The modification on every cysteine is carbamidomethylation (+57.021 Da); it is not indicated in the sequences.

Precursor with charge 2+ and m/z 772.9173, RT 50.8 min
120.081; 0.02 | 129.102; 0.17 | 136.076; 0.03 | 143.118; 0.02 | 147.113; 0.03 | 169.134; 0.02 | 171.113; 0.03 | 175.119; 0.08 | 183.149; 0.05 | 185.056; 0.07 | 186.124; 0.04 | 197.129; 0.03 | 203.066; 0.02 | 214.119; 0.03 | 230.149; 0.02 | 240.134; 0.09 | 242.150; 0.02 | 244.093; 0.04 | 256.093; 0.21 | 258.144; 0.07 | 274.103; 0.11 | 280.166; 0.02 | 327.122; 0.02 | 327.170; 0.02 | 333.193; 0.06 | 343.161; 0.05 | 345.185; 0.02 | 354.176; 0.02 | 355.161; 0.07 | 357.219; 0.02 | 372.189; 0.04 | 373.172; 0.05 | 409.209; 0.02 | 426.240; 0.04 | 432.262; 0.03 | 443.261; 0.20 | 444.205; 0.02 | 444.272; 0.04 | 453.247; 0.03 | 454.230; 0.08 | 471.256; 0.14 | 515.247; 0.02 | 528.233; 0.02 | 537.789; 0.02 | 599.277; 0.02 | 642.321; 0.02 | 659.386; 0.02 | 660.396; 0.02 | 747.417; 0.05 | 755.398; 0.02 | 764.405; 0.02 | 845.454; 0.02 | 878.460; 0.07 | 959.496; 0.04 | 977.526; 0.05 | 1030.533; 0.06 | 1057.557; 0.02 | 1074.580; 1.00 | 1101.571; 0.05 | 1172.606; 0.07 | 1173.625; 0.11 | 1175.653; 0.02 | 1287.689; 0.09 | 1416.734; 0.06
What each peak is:
- y1, 175.119
- y7, 747.417
- y8, 878.460
- y9, 977.526
- y10, 1074.580
- y10++, 537.789
- y12, 1287.689
- y13, 1416.734
- b2, 258.144
- b3, 372.189
- b4, 471.256
- y10-NH3, 1057.557
- b2-H2O, 240.134
- b3-H2O, 354.176
- b3-NH3, 355.161
- b4-H2O, 453.247
- b4-NH3, 454.230
- a2, 230.149
- a4, 443.261
- precursor-NH3++, 764.405
- int. GL-CO, 143.118
- int. VP-CO, 169.134
- int. GL, 171.113
- int. NV-CO, 186.124
- int. VP, 197.129
- int. NV, 214.119
- int. AGL, 242.150
- int. EN, 244.093
- int. ENV, 343.161
Top hit: KENVPVMSMAGLIR
Estimated probability: 0.99
Error: -0.9 ppm; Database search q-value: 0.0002; Order not shown by the fragments: S8-I13

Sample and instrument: Recorded for this sample: organism: Metallosphaera javensis and Candidatus Micrarchaeota ARM-1; material: whole cells; treatment: co-culture with symbiont ARM-1. The protein sample was treated with trypsin for digestion. Fragment spectra were generated by HCD and measured on Orbitrap Exploris 480.